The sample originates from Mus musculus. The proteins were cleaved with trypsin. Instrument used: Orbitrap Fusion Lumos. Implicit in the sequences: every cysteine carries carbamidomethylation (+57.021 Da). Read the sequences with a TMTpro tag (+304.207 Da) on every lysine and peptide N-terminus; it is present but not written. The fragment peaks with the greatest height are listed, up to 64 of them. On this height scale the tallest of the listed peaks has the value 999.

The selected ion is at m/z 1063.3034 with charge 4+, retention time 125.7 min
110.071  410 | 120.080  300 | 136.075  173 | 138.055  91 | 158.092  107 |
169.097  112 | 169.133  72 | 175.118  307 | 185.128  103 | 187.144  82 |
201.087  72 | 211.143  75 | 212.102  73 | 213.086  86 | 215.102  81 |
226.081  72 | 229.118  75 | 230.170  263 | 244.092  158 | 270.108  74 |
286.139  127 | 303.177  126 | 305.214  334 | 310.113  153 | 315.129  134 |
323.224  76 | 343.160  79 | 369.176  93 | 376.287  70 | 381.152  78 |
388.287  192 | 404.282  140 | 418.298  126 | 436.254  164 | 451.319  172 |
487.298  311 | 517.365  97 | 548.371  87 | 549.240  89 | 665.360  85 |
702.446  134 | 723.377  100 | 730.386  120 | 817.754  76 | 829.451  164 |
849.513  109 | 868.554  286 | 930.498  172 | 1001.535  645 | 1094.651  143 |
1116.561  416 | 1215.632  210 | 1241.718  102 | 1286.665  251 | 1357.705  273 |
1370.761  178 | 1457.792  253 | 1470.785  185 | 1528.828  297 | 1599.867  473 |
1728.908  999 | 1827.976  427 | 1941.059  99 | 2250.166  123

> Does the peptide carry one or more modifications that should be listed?
The answer is no.

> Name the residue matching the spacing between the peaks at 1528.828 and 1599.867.
gap=71.039; residue=alanine (A); residue mass=71.037

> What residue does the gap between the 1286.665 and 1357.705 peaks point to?
For a gap of 71.040, the match is alanine (A), with residue mass 71.037.

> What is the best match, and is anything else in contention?
1) MKPEFESAAEVLHGDAESSGVLAAVDATVNEALAGR (confident, 99%)

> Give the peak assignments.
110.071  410 [immonium H] | 120.080  300 [immonium F] | 136.075  173 [?] | 138.055  91 [?] | 158.092  107 [y1-NH3] |
169.097  112 [?] | 169.133  72 [?] | 175.118  307 [y1] | 185.128  103 [internal-LA] | 187.144  82 [?] |
201.087  72 [internal-AE] | 211.143  75 [?] | 212.102  73 [?] | 213.086  86 [?] | 215.102  81 [internal-VD] |
226.081  72 [internal-NE-H2O] | 229.118  75 [internal-EV] | 230.170  263 [?] | 244.092  158 [internal-NE] | 270.108  74 [?] |
286.139  127 [internal-AVD] | 303.177  126 [y3] | 305.214  334 [intact tag] | 310.113  153 [internal-HGD] | 315.129  134 [internal-NEA] |
323.224  76 [?] | 343.160  79 [internal-VNE] | 369.176  93 [?] | 376.287  70 [?] | 381.152  78 [internal-HGDA] |
388.287  192 [?] | 404.282  140 [?] | 418.298  126 [?] | 436.254  164 [b1] | 451.319  172 [?] |
487.298  311 [y5] | 517.365  97 [?] | 548.371  87 [?] | 549.240  89 [?] | 665.360  85 [?] |
702.446  134 [?] | 723.377  100 [?] | 730.386  120 [y7] | 817.754  76 [?] | 829.451  164 [y8] |
849.513  109 [?] | 868.554  286 [b2] | 930.498  172 [y9] | 1001.535  645 [y10] | 1094.651  143 [b4] |
1116.561  416 [y11] | 1215.632  210 [y12] | 1241.718  102 [b5] | 1286.665  251 [y13] | 1357.705  273 [y14] |
1370.761  178 [b6] | 1457.792  253 [b7] | 1470.785  185 [y15] | 1528.828  297 [b8] | 1599.867  473 [b9] |
1728.908  999 [b10] | 1827.976  427 [b11] | 1941.059  99 [b12] | 2250.166  123 [b15]

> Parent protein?
Protein disulfide-isomerase A5 (Pdia5, Q921X9), residues 309 to 344.

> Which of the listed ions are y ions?
y1, y3, y5, y7, y8, y9, y10, y11, y12, y13, y14 and y15.